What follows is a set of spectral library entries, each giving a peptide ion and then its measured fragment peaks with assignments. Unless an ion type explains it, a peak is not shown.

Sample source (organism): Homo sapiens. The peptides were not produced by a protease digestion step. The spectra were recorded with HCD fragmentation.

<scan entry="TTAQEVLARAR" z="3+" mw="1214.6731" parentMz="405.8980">
<mz_array>507.297 471.778 175.108 463.265 407.749 557.821 569.353 343.228 456.268 185.092 797.463 200.103 203.103 668.421 329.146 145.097 101.071 175.119 586.379 814.490 685.448 293.693 462.773 473.295 385.227 246.156 173.092 258.109 925.525 398.743 112.087 549.310 155.082 498.788 230.113 256.130 237.151 548.813 301.150</mz_array>
<intensity_array>100 51 36 34 30 29 25 23 22 19 19 18 15 15 14 14 13 12 12 12 9 8 8 8 7 7 7 7 5 5 4 4 4 4 4 4 4 3 3</intensity_array>
<label>"y9²⁺" "y8²⁺" "a2" "y8-NH3²⁺" "y7²⁺" "y10²⁺" "y5-NH3" "y6²⁺" "y4-NH3" "b2-H2O" "y7-NH3" "internal-AQ" "b2" "y6-NH3" "internal-AQE" "internal-TA-CO" "immonium Q" "y1" "y5" "y7" "y6" "y5²⁺" "y8-H2O²⁺" "y4" "y3-NH3" "y2" "internal-TA" "internal-QE" "y8-NH3" "y7-H2O²⁺" "immonium R-NH3" "y10-NH3²⁺" "internal-TA-H2O" "y9-NH3²⁺" "internal-QE-CO" "b3-H2O" "y4²⁺" "y10-H2O²⁺" "internal-TAQ"</label>
</scan>
Reliability: near certain, 99%

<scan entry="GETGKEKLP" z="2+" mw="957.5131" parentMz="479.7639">
<mz_array>116.071 159.077 187.072 602.275 186.124 287.172 843.464 416.213 240.135 584.263 730.375 825.453 229.154 102.055 815.463 443.262 371.228 315.168 258.146 473.240 288.120 422.237 499.326 327.129 353.221 772.469 386.732 574.286 356.690 297.157</mz_array>
<intensity_array>100 31 21 17 13 10 10 10 10 9 9 8 7 6 6 6 5 4 4 4 3 3 3 3 3 3 2 2 2 2</intensity_array>
<label>"y1" "a2" "b2" "b6" "internal-GK" "internal-TGK" "b8" "internal-ETGK" "internal-KE-H2O" "b6-H2O" "b7" "b8-H2O" "y2" "immonium E" "a8" "internal-GKEK" "internal-EKL" "internal-GKE" "internal-KE" "b5" "b3" "b8²⁺" "internal-KEKL" "b4-H2O" "internal-EKL-H2O" "y7" "y7²⁺" "a6" "b7-H2O²⁺" "internal-GKE-H2O"</label>
</scan>
Reliability: near certain, 99%

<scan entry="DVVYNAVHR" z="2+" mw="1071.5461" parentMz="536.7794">
<mz_array>187.108 759.390 215.103 596.326 858.461 136.076 482.285 175.119 295.151 312.178 411.247 742.361 110.072 314.171 235.144 579.298 278.113 349.151 380.201 158.093 186.088 377.183 263.141 394.220 298.666 422.213</mz_array>
<intensity_array>100 72 60 46 35 31 20 20 16 12 11 10 9 9 8 7 6 6 5 4 4 3 3 3 3 3</intensity_array>
<label>"a2" "y6" "b2" "y5" "y7" "immonium Y" "y4" "y1" "y2-NH3" "y2" "y3" "y6-NH3" "immonium H" "b3" "internal-VY-CO" "y5-NH3" "internal-YN" "internal-YNA" "y6²⁺" "y1-NH3" "internal-NA" "internal-VYN" "internal-VY" "y3-NH3" "y5²⁺" "internal-NAVH"</label>
</scan>
Reliability: near certain, 99%

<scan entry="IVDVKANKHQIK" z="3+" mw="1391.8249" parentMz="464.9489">
<mz_array>129.102 187.108 838.491 185.165 483.796 147.113 215.103 525.315 966.586 260.197 590.843 533.332 266.125 130.086 767.457 388.255 110.071 442.279 475.286 213.160 414.233 640.383 370.245 228.170 371.231 379.209 750.425 314.181 653.412 328.187</mz_array>
<intensity_array>100 44 43 42 25 24 23 19 16 14 14 12 12 10 10 9 8 8 8 8 7 7 7 7 6 5 5 5 5 4</intensity_array>
<label>"y1-H2O" "internal-VD-CO" "y7" "a2" "y8²⁺" "y1" "internal-VD" "y4" "y8" "y2" "y10²⁺" "y9²⁺" "internal-HQ" "y1-NH3" "y6" "y3" "immonium H" "internal-KANK" "y8-NH3²⁺" "b2" "internal-DVKA" "y11²⁺" "y3-H2O" "internal-VK" "y3-NH3" "internal-HQI" "y6-NH3" "internal-KAN" "y5" "b3"</label>
</scan>
Reliability: near certain, 99%